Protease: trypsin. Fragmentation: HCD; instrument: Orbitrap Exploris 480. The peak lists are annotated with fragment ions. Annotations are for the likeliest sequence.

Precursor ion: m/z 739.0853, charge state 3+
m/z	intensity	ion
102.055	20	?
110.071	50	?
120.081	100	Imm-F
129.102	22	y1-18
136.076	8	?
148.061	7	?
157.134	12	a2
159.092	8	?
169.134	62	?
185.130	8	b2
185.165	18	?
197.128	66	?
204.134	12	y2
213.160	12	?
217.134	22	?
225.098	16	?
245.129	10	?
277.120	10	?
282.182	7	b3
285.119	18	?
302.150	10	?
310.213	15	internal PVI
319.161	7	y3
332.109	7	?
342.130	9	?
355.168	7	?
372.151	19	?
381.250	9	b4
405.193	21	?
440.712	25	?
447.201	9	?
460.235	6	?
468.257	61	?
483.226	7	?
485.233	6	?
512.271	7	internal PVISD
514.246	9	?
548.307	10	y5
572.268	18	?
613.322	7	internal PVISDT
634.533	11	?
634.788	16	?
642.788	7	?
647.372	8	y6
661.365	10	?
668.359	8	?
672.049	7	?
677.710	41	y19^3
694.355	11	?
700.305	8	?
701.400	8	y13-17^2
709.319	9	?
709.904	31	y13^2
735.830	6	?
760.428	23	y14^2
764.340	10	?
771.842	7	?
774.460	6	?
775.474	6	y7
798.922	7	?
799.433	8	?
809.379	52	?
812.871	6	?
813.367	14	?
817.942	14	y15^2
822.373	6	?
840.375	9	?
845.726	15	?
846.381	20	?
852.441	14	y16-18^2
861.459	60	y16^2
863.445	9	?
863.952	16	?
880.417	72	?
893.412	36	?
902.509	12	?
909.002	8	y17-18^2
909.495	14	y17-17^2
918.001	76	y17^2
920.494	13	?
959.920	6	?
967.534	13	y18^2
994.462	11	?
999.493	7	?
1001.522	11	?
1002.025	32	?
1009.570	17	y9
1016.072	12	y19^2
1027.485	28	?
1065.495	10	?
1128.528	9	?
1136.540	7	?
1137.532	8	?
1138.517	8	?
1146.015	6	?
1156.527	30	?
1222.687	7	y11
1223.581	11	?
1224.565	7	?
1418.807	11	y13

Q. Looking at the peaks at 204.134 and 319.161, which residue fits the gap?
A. Observed 115.027, residue mass 115.027, matched to aspartate (D).

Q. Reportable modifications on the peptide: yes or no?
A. Negative.

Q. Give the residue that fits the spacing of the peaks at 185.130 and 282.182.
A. The interval measures 97.052 and matches proline (P), residue mass 97.053.

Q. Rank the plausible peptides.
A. IAPVISDTPVNVSFKVTKDGK (confidence 0.99)
Further peaks fit a co-eluting peptide: RPVDPEDAFEPFGWEKNNDSHSAATPSHSISHE (5+, m/z 738.94): y1 148.061 | y2 285.119 | y3 372.151 | b4 468.257 | y5 572.268 | b6 694.355 | b7 809.379 | b8 880.417 | y8 893.412 | y9 994.462 | b9 1027.485 | y10 1065.495 | y11 1136.540 | b10 1156.527